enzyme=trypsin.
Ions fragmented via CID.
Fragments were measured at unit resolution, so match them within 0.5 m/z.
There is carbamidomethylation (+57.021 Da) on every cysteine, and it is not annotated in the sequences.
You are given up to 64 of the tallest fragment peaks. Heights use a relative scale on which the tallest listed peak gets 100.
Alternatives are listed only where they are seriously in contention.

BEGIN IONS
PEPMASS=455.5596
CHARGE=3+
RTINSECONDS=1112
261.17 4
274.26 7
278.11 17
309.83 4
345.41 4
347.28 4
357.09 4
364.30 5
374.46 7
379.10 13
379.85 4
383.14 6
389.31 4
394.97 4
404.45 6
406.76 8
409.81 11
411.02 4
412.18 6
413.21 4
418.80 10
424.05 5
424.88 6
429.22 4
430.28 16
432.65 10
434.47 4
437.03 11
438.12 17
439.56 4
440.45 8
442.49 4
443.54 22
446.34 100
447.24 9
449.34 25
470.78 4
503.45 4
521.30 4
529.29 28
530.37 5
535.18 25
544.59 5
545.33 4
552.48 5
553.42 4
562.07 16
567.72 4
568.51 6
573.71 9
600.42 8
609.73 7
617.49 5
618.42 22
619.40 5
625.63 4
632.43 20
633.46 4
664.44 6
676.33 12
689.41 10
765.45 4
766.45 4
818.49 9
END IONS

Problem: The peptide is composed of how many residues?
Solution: The peptide has 12 residues.

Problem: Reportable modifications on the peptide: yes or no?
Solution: None.

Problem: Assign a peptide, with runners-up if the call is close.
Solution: RAMAVATEQEMK
Reliability: very strong
Competing matches: none found

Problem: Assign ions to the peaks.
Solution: y2 278.11 | y4 535.18 | y6 765.45 | y7(2+) 418.80 | b4 430.28 | b5 529.29 | b6 600.42 | y7-H2O(2+) 409.81 | b5 isotope 530.37

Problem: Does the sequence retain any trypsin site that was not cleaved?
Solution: The number of missed sites is 1: after R1.

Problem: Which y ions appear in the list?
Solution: y2, y4, y6 and y7.